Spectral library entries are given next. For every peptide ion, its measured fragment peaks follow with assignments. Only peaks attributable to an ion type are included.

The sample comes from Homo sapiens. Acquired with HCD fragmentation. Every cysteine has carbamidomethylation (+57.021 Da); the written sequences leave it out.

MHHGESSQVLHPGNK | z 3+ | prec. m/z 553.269
> 101.072 13 [imm(Q)]
> 110.072 84 [imm(H)]
> 129.103 16 [y1-H2O]
> 130.087 8 [y1-NH3]
> 147.113 14 [y1]
> 195.088 10 [internal HG]
> 216.098 5 [internal SQ]
> 235.119 7 [internal HP]
> 241.113 11 [a2]
> 251.150 6 [internal LH]
> 261.156 6 [y2]
> 269.107 65 [b2]
> 269.125 11 [internal PGN]
> 276.649 7 [y5 2+]
> 318.178 10 [y3]
> 324.131 6 [internal HGE]
> 374.215 10 [y7-NH3 2+]
> 374.646 6 [b7-H2O 2+]
> 388.155 12 [b3-H2O]
> 397.220 9 [y4-H2O]
> 398.206 7 [y4-NH3]
> 406.164 13 [b3]
> 415.230 100 [y4]
> 438.675 13 [b8-H2O 2+]
> 447.681 13 [b8 2+]
> 463.900 6 [y13 3+]
> 464.235 7 [y13 3+ 13C]
> 497.214 8 [b9 2+]
> 626.817 6 [y12 2+]
> 665.374 25 [y6]
> 686.342 6 [y13-H2O 2+]
> 686.838 7 [y13-NH3 2+]
> 695.349 33 [y13 2+]
> 748.280 6 [b7-H2O]
> 764.444 14 [y7]
> 876.343 6 [b8-H2O]
> 894.354 15 [b8]
> 993.424 9 [b9]
> 1106.510 10 [b10]
Confidence in the match: 0.99

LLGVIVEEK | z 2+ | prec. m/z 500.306
> 129.102 3 [y1-H2O]
> 147.112 1 [y1]
> 199.180 49 [a2]
> 227.175 22 [b2]
> 258.143 2 [y2-H2O]
> 270.181 3 [internal LGV]
> 276.155 4 [y2]
> 284.196 7 [b3]
> 355.270 6 [a4]
> 369.249 1 [internal GVIV]
> 383.264 5 [b4]
> 387.186 2 [y3-H2O]
> 405.197 4 [y3]
> 443.766 2 [y8 2+]
> 491.303 2 [prec-H2O 2+]
> 504.266 6 [y4]
> 617.349 19 [y5]
> 716.417 5 [y6]
> 773.438 100 [y7]
> 886.523 14 [y8]
Confidence in the match: 0.99

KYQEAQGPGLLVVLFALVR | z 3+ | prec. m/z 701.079
> 120.081 4 [imm(F)]
> 136.077 4 [imm(Y)]
> 155.082 4 [internal GP]
> 171.150 4 [internal VV-CO]
> 175.120 14 [y1]
> 185.166 10 [internal LV-CO]
> 199.145 5 [internal VV]
> 212.104 5 [internal GPG]
> 213.160 9 [internal LV]
> 257.161 4 [y2-NH3]
> 268.166 3 [internal PGL]
> 274.188 12 [y2]
> 292.130 3 [internal YQ]
> 312.228 4 [internal LVV]
> 325.187 3 [internal GPGL]
> 329.146 3 [internal QEA]
> 332.197 5 [internal LFA]
> 360.230 3 [internal VLF]
> 387.273 15 [y3]
> 420.226 3 [b3]
> 431.266 3 [internal VLFA]
> 458.310 31 [y4]
> 480.234 9 [b9 2+]
> 528.266 5 [b10-NH3 2+]
> 536.776 19 [b10 2+]
> 549.264 6 [b4]
> 584.314 5 [b11-H2O 2+]
> 593.319 17 [b11 2+]
> 605.379 97 [y5]
> 620.305 7 [b5]
> 642.852 12 [b12 2+]
> 692.386 4 [b13 2+]
> 718.464 81 [y6]
> 731.340 4 [b6-NH3]
> 748.363 10 [b6]
> 787.377 3 [b7-H2O]
> 805.389 12 [b7]
> 817.532 100 [y7]
> 916.601 64 [y8]
> 959.460 35 [b9]
> 1029.687 23 [y9]
> 1044.552 4 [a10]
> 1054.536 3 [b10-H2O]
> 1055.514 5 [b10-NH3]
> 1072.545 44 [b10]
> 1157.628 3 [a11]
> 1185.629 28 [b11]
> 1284.704 12 [b12]
> 1383.771 4 [b13]
Confidence in the match: 0.99

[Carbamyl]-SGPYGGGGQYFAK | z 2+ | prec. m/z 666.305
> 147.112 14 [y1]
> 155.081 14 [internal GP]
> 200.139 3 [y2-H2O]
> 201.123 9 [y2-NH3]
> 218.149 10 [y2]
> 233.128 30 [internal PY-CO]
> 261.123 9 [internal PY]
> 285.119 9 [b3]
> 318.145 7 [internal GPY]
> 365.219 13 [y3]
> 375.166 6 [internal GPYG]
> 377.181 9 [y7-NH3 2+]
> 420.189 4 [a4]
> 448.181 4 [b4]
> 528.280 10 [y4]
> 572.773 29 [y11 2+]
> 601.281 11 [y12 2+]
> 713.364 7 [y6]
> 770.379 19 [y7]
> 827.402 37 [y8]
> 884.425 100 [y9]
> 1047.488 37 [y10]
Confidence in the match: 0.99